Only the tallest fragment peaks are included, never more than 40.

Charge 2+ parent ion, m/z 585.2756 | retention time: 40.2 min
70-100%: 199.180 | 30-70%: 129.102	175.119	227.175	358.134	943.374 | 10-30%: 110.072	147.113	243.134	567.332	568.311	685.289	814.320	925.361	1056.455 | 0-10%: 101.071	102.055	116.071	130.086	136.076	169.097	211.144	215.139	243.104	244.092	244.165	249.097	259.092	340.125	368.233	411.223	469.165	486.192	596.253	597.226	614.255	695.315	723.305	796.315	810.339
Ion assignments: a2 at 199.180, y8 at 943.374, b2 at 227.175, y3 at 358.134, immonium H at 110.072, y6 at 685.289, y8-H2O at 925.361, y9 at 1056.455, int. LE at 243.134, int. LE-CO at 215.139, y7-H2O at 796.315, y3-H2O at 340.125, y4 at 486.192, y4-NH3 at 469.165, immonium E at 102.055, immonium Q at 101.071, y5-NH3 at 597.226, int. EE at 259.092, y5 at 614.255
Putative peptide: LLEEAQQHSD (firm)
Mods: none | Calculated monoisotopic mass: 1168.5360 Da | Precursor mass error: +0.5 ppm | Intensity explained: 59% | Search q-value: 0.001 | Neutral mass: 1168.537 Da | Cleavage: one end was not made by the enzyme

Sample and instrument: The sample analysed here came from Mus musculus. Conditions of this sample: genotype: wild type; material: intestine; extract: integral membrane fraction (carbonate-extracted); time: adult. Protein digestion was performed with trypsin.